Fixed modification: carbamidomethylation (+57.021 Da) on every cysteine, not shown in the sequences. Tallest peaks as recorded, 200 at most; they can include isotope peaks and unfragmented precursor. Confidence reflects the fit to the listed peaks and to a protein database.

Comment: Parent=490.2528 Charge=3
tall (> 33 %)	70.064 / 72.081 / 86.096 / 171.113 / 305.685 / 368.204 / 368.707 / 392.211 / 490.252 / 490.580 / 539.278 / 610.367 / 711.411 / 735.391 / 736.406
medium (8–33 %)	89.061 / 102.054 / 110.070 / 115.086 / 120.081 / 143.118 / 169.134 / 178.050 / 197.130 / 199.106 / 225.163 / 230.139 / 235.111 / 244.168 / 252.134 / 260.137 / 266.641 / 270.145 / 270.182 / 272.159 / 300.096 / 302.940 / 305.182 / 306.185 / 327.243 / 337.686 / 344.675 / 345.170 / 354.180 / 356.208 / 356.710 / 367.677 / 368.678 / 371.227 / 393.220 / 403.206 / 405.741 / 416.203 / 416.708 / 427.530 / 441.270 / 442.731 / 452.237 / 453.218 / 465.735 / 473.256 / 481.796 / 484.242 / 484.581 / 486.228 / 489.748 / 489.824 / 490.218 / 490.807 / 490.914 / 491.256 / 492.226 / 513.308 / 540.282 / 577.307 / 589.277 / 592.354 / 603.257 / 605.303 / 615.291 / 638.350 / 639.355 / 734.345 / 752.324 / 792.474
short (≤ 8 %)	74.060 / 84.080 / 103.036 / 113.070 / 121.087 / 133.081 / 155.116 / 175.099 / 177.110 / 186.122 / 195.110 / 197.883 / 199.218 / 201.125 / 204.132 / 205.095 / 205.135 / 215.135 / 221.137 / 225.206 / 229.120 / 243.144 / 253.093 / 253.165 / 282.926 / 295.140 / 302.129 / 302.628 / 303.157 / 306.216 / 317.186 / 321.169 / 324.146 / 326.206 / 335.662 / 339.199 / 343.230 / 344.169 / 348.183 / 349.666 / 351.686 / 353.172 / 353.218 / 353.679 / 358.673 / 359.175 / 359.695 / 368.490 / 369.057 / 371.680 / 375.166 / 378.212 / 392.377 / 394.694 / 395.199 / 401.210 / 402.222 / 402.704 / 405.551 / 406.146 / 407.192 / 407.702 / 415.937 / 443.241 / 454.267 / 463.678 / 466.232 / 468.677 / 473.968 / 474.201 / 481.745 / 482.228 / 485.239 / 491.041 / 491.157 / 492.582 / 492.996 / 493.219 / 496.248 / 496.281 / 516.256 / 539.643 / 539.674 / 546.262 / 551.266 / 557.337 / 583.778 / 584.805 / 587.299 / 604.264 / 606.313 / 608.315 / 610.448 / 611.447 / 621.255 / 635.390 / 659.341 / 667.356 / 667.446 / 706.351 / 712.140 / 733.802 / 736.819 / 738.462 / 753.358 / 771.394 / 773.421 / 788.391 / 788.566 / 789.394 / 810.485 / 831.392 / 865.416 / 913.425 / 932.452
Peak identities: 70.064 -> Imm-P, 74.060 -> a1, 86.096 -> Imm-L/I, 102.054 -> y1-H2O, 171.113 -> a2, 199.106 -> b2, 353.172 -> b4, 358.673 -> y7-H2O++, 367.677 -> y7++, 407.192 -> y8-H2O++, 416.203 -> y8++, 416.708 -> y8++ 13C, 484.242 -> prec-H2O+++, 484.581 -> prec-H2O+++ 13C, 490.252 -> prec+++, 638.350 -> b7, 639.355 -> b7 13C, 734.345 -> y7, 735.391 -> b8, 831.392 -> y8
Suggested sequence: TPGPLTAPGWGASRT (uncertain, 50%); or something else (uncertain, 50%)
Measured neutral mass: 1467.737 Da

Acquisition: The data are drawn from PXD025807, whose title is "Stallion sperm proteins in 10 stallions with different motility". The sample under study is from Equus caballus. The sample: material: spermatozoa; method: reversed-phase UHPLC, positive ESI, Q-TOF, auto MS/MS, label-free. Protease: trypsin. These are CID spectra.